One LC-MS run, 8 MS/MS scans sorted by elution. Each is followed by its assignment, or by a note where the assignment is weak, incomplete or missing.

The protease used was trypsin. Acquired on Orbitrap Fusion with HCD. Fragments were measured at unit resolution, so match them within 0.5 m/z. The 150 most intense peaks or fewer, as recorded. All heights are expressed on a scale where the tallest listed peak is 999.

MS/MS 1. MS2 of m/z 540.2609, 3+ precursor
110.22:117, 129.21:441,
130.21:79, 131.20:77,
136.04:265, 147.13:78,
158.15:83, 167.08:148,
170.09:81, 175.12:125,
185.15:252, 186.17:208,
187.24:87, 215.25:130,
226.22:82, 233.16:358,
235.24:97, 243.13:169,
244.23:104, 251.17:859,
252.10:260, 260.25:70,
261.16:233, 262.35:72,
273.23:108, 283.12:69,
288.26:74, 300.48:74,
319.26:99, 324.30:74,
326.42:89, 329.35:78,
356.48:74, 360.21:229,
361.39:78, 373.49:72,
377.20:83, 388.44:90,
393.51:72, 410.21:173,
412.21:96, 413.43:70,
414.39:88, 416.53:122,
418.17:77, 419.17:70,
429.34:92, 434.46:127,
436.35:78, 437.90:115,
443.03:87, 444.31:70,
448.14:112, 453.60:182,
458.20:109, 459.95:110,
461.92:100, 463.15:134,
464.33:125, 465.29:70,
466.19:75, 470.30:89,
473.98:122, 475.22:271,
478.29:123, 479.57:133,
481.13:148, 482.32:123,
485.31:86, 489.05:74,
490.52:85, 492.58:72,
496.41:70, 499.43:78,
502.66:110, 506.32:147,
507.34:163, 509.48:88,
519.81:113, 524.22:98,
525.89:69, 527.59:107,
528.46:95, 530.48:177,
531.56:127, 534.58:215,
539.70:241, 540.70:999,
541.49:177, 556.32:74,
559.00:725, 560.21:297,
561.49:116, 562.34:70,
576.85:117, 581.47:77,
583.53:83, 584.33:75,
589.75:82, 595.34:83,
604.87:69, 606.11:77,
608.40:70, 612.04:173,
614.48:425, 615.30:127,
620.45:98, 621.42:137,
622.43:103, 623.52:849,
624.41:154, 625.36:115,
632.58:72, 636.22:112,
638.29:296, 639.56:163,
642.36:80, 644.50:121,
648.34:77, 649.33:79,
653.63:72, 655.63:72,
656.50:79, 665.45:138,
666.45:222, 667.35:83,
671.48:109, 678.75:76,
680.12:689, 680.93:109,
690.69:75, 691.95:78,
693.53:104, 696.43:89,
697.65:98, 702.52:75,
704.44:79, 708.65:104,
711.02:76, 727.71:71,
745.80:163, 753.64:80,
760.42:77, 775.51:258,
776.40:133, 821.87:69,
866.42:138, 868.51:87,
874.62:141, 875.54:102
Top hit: EMIEGGKVHYN(+0.98)GQR
Match confidence: 0.95
Peak annotations:
ion	m/z
Y immonium	136.04
y1	175.12
a2	233.16
b2	261.16
y3	360.21
y3 M+1	361.39
y7++	437.90
y4	475.22
y9++	530.48
y10++	559.00
y11++	623.52
y5	638.29
y12++	680.12
y6	775.51
y6 M+1	776.40

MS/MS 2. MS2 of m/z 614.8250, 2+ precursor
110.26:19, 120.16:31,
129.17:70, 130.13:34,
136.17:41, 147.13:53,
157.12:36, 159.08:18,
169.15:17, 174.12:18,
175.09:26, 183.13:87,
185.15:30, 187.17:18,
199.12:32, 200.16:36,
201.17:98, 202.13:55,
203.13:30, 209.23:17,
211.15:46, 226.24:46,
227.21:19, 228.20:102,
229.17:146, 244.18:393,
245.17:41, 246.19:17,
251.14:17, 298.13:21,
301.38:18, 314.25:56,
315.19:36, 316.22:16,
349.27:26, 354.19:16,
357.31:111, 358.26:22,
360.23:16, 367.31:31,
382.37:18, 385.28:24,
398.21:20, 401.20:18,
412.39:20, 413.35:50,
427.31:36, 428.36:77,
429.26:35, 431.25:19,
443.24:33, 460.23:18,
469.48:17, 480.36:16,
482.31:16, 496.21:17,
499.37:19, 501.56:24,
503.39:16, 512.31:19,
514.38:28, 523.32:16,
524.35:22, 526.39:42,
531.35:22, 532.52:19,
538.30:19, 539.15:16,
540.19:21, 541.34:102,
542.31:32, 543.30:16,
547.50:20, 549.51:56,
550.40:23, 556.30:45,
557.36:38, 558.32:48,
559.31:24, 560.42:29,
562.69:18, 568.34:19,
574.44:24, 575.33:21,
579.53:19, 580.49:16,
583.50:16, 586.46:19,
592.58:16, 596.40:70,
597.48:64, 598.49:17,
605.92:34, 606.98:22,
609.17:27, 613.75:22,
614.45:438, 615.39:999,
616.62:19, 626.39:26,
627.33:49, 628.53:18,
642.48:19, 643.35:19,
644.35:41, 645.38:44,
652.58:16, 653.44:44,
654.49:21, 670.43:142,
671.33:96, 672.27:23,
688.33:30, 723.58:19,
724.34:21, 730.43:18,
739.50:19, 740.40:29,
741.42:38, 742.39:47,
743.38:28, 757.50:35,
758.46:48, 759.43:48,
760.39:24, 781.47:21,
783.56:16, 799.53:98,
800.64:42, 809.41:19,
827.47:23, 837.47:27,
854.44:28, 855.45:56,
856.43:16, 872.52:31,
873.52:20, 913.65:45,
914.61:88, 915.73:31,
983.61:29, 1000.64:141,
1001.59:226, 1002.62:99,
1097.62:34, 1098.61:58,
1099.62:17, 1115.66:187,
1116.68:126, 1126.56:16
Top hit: INSN(+0.98)EELALPK
Match confidence: 0.95
Peak annotations:
ion	m/z
y1-H2O	129.17
y1	147.13
a2	200.16
b2-NH3	211.15
y2-H2O	226.24
b2	228.20
y2	244.18
b3-NH3	298.13
b3	315.19
y3	357.31
y3 M+1	358.26
y4	428.36
y5 or b5-H2O	541.34
y10++	558.32
parent-H2O++	605.92
y6-NH3	653.44
y6-NH3 M+1	654.49
y6	670.43
b6	688.33
y7-H2O	781.47
y7	799.53
y7 M+1	800.64
b8-H2O	854.44
b8-NH3	855.45
b8-NH3 M+1	856.43
b8	872.52
b8 M+1	873.52
y8	914.61
y8 M+1	915.73
y9-H2O	983.61
y9	1001.59
y9 M+1	1002.62
y10-H2O	1097.62
y10-NH3	1098.61
y10-NH3 M+1	1099.62
y10	1115.66
y10 M+1	1116.68

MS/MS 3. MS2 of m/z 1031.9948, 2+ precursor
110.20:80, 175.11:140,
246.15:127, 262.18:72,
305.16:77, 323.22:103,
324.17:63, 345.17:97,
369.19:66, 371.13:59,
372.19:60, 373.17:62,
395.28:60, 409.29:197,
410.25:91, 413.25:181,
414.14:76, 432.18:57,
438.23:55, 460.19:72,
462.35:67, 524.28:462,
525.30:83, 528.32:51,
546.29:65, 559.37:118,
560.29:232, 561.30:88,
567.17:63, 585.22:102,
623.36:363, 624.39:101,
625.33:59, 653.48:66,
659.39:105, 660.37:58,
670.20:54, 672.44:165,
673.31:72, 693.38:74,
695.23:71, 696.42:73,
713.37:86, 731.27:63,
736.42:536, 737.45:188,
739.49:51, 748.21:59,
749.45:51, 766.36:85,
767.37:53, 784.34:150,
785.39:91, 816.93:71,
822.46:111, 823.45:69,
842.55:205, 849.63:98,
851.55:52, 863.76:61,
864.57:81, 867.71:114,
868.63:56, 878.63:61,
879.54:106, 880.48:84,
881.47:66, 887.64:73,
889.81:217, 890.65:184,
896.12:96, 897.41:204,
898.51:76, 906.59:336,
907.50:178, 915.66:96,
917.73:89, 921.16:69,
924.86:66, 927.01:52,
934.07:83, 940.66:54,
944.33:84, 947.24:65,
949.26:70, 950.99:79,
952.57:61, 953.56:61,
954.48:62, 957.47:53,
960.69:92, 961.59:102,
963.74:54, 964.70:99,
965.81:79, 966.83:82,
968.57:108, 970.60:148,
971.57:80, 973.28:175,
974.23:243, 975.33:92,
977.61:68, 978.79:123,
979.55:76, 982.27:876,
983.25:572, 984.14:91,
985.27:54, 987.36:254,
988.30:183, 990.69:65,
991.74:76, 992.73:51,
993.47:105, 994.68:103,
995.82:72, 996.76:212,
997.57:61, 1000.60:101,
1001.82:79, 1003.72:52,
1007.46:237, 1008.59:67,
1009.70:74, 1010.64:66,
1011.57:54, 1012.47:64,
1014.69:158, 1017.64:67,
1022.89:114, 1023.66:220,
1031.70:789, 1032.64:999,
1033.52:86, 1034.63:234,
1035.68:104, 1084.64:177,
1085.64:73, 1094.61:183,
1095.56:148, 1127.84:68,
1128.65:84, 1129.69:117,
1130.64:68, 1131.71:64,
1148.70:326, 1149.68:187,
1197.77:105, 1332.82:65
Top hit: GGGTGTN(+0.98)GQALNQGIIVDM(+15.99)SR
Match confidence: 0.85
Peak annotations:
ion	m/z
y1	175.11
y2	262.18
y3	409.29
b6-H2O	413.25
y4	524.28
y4 M+1	525.30
b7-H2O	528.32
b7	546.29
b8-H2O	585.22
y5	623.36
y5 M+1	624.39
b9-H2O	713.37
y6	736.42
y6 M+1	737.45
b10-H2O	784.34
y7	849.63
y16++	867.71
y17++	896.12
b11-H2O	897.41
y8	906.59
y8 M+1	907.50
y20++	1003.72
b12-NH3	1012.47
y9-NH3	1017.64
y9	1034.63
y9 M+1	1035.68
y10	1148.70
y10 M+1	1149.68
y12	1332.82

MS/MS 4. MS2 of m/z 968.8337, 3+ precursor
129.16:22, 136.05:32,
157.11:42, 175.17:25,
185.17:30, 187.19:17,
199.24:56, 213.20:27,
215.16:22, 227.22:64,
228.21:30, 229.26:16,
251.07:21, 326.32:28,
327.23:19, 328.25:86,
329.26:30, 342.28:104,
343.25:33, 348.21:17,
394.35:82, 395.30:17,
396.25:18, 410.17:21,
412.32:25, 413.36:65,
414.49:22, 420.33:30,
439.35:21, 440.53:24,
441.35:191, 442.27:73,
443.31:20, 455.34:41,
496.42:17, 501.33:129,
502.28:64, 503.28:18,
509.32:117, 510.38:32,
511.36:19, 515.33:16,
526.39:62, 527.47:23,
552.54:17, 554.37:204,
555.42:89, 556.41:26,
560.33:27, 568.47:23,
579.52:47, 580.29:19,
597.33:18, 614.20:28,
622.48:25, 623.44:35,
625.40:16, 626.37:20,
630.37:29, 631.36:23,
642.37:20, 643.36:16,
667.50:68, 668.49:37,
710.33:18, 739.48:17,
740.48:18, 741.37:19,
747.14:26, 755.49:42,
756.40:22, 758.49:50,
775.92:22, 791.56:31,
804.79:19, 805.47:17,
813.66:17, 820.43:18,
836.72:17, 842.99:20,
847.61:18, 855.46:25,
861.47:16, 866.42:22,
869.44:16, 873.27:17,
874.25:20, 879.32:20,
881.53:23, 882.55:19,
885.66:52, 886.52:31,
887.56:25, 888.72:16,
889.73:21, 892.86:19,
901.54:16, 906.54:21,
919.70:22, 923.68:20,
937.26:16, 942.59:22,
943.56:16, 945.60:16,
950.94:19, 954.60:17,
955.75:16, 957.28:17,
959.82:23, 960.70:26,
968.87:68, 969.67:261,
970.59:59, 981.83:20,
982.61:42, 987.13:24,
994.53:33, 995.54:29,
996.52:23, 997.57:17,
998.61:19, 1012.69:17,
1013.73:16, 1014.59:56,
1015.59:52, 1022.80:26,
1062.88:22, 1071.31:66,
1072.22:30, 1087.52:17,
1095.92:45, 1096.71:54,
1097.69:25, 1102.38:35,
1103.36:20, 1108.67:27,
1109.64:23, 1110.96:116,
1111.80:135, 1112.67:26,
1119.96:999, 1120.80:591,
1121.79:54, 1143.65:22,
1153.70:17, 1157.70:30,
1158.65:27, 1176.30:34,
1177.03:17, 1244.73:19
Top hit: ILDVLIPPAKN(+0.98)NWGQTEQQQEPSAAR
Match confidence: 0.70
Could also be: ILDVLIPPAKNN(+0.98)WGQTEQQQEPSAAR, 0.20; ILDVLIPPAKNNWGQ(+0.98)TEQQQEPSAAR, 0.05
Peak annotations for the first candidate:
ion	m/z
y1	175.17
a2	199.24
b2	227.22
b3	342.28
b4	441.35
b4 M+1	442.27
y5	501.33
b5	554.37
b5 M+1	555.42
y6	630.37
b6	667.50
b6 M+1	668.49
b16++	881.53
y9	1014.59
y20-H2O++ or y20-NH3++	1110.96
y20++	1119.96
y10	1143.65
b11-H2O	1157.70
b11-H2O M+1	1158.65

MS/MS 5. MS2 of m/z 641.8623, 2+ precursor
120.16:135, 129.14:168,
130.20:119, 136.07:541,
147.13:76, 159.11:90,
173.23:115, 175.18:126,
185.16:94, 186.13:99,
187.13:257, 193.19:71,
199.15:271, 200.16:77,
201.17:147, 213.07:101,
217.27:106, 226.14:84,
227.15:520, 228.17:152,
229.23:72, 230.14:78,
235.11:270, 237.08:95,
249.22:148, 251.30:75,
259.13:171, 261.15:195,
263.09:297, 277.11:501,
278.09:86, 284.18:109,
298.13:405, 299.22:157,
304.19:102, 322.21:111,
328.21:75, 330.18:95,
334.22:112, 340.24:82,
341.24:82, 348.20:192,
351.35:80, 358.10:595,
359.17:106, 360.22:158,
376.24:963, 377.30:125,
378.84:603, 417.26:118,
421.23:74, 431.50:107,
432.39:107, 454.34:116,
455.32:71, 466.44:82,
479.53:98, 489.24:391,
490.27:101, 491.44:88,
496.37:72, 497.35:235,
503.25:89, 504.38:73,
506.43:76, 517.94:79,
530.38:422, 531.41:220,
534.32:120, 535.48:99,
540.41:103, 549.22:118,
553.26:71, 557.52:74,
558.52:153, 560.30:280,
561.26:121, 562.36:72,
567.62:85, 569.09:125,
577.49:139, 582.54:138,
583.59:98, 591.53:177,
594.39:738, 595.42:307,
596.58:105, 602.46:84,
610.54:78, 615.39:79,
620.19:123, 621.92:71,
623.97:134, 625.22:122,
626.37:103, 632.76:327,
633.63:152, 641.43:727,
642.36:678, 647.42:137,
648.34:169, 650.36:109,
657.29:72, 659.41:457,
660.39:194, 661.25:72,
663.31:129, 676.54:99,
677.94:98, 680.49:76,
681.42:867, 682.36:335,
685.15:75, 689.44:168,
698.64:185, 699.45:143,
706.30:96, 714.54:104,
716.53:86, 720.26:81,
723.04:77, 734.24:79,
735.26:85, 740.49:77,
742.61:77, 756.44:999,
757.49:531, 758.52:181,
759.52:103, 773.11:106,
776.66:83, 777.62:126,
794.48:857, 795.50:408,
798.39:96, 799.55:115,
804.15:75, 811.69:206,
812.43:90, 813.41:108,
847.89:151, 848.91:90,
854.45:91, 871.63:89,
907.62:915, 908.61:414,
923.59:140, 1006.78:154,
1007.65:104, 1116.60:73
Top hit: (+27.99)-FTVLISPHVNK
Match confidence: 0.55
Could also be: FT(+27.99)VLISPHVNK, 0.30
Peak annotations for the first candidate:
ion	m/z
F immonium	120.16
y1-H2O	129.14
y1	147.13
a2	249.22
b2-H2O	259.13
y2	261.15
b2	277.11
a3	348.20
y3	360.22
b3	376.24
b3 M+1	377.30
b4	489.24
b4 M+1	490.27
y4	497.35
y5	594.39
y5 M+1	595.42
b5	602.46
parent-H2O++	632.76
y6	681.42
y6 M+1	682.36
b6	689.44
y7	794.48
y7 M+1	795.50
y8	907.62
y8 M+1	908.61
b8	923.59
y9	1006.78
y9 M+1	1007.65

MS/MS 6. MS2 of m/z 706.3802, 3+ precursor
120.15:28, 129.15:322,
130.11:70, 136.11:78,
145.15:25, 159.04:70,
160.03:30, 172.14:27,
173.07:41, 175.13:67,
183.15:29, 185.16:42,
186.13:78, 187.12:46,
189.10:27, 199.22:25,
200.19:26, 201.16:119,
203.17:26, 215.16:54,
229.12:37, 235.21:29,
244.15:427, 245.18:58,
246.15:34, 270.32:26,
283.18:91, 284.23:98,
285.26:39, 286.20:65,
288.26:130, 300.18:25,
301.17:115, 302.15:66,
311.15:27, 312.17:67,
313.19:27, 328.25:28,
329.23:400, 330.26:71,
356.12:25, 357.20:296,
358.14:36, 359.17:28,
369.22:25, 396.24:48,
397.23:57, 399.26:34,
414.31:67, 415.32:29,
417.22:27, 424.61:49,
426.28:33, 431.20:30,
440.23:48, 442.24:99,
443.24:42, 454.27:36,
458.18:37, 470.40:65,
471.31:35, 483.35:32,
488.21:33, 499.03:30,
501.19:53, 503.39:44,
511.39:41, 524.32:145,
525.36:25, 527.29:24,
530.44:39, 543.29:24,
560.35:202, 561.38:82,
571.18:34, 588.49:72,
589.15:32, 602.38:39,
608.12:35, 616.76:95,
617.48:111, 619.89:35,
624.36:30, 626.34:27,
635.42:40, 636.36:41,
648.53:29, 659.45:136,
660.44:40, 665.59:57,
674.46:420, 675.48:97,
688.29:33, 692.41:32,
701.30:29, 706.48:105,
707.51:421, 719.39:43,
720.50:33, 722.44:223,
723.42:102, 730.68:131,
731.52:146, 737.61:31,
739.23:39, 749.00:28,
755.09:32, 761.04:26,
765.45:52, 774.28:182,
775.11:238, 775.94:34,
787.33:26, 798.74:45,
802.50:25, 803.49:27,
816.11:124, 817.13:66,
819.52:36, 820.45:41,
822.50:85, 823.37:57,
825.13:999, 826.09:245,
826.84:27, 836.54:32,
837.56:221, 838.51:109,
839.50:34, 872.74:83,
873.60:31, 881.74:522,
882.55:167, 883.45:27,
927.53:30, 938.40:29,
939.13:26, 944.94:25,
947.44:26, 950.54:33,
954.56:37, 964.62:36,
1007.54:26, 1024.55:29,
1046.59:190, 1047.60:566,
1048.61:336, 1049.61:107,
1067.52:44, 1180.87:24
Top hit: AGDIITSLNGKPLN(+0.98)SFAELR
Match confidence: 0.95
Peak annotations:
ion	m/z
F immonium	120.15
b2	129.15
y1	175.13
b3	244.15
y2	288.26
a4	329.23
b4	357.20
b4 M+1	358.14
y3	417.22
y9++	524.32
y11++	616.76
y5	635.42
y6	722.44
y6 M+1	723.42
y13++	730.68
y14++	774.28
y7	837.56
y7 M+1	838.51
y8	950.54
y9	1047.60
y9 M+1	1048.61

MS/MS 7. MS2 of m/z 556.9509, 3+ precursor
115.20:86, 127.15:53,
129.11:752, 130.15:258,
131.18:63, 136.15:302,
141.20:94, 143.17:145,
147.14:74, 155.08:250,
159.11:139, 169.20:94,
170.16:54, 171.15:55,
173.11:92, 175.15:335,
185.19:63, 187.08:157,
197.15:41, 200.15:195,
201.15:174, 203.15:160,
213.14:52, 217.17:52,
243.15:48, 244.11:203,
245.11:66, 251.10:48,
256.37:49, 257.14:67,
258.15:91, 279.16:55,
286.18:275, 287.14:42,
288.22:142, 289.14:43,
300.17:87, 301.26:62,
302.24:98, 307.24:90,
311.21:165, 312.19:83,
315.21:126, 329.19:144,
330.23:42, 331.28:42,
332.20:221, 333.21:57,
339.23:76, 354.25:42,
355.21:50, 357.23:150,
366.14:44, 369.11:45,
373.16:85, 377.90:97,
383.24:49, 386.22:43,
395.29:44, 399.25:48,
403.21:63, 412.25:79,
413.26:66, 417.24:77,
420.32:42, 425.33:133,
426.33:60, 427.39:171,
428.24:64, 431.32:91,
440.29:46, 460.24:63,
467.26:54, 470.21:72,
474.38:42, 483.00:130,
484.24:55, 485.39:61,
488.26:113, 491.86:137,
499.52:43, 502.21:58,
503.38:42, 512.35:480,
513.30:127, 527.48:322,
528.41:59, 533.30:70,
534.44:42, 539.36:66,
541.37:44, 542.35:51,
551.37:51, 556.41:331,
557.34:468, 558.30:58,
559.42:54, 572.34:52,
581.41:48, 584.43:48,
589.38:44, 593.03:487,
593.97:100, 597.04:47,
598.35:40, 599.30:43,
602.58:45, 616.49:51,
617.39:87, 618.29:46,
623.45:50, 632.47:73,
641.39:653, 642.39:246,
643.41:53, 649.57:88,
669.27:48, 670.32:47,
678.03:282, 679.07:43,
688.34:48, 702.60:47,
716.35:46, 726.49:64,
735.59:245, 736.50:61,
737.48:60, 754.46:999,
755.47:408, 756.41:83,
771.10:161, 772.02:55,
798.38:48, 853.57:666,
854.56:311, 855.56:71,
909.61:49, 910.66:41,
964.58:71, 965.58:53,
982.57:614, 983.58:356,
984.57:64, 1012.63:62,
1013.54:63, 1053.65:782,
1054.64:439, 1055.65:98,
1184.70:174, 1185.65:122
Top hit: GAAN(+0.98)GLMAEVLESHIR
Match confidence: 0.90
Peak annotations:
ion	m/z
b2	129.11
y1	175.15
b3	200.15
y2	288.22
b4	315.21
b5-NH3	355.21
y6++	377.90
y3	425.33
y7++ or y11-H2O+++	427.39
b6-H2O	467.26
y8-H2O++	483.00
y8++	491.86
y4	512.35
y4 M+1	513.30
y9++	527.48
y10++	593.03
b7-H2O	598.35
b7-NH3	599.30
y5	641.39
y5 M+1	642.39
y11++	649.57
y12++	678.03
y13++	735.59
y6	754.46
y6 M+1	755.47
y14++	771.10
y7	853.57
y7 M+1	854.56
y8	982.57
y8 M+1	983.58
y9	1053.65
y9 M+1	1054.64
y10	1184.70
y10 M+1	1185.65

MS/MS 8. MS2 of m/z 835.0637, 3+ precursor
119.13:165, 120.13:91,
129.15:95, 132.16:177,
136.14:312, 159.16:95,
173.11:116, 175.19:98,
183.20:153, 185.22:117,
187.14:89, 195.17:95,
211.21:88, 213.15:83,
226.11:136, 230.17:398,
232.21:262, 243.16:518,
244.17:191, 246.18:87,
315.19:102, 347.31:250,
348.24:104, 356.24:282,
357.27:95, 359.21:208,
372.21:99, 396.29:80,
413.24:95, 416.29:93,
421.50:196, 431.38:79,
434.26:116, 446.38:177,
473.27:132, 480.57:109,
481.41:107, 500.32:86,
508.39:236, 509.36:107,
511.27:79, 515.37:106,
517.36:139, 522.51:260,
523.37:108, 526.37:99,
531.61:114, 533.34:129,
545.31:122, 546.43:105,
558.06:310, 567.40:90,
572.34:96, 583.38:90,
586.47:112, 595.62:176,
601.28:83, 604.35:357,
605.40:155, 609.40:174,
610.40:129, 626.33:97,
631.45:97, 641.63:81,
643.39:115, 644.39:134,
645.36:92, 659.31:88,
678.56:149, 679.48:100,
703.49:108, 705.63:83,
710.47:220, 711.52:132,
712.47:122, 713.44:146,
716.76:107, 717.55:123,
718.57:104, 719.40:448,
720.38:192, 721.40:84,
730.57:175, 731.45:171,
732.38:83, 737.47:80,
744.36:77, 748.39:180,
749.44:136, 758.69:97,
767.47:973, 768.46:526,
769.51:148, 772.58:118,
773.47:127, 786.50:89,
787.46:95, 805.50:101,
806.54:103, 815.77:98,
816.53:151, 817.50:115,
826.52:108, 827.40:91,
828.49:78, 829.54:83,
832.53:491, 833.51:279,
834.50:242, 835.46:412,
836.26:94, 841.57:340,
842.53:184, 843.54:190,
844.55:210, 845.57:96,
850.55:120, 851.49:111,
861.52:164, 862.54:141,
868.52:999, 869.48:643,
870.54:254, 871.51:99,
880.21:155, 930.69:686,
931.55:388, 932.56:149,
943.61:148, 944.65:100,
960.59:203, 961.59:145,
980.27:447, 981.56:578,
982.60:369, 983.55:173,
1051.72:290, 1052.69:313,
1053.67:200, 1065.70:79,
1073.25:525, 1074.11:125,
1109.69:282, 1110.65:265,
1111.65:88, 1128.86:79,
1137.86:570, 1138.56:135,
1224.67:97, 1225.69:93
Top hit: TQEWVTQGLSEAGYVIDAVSDGR with a sodium ion in place of a proton (+21.982 Da) (unlocalised)
Match confidence: 0.90
Peak annotations:
ion	m/z
Y immonium	136.14
W immonium	159.16
y1	175.19
b2-NH3	213.15
b2	230.17
y2	232.21
y3	347.31
b3	359.21
y4-H2O	416.29
y4	434.26
y5	533.34
b4	545.31
y6	604.35
y6 M+1	605.40
b5-H2O	626.33
b5	644.39
y7	719.40
y7 M+1	720.38
y8	832.53
y8 M+1	833.51
y17++	880.21
y18++	930.69
y9	931.55
y9 M+1	932.56
y19++	980.27
y20++	1073.25
y21-H2O++	1128.86
y21++	1137.86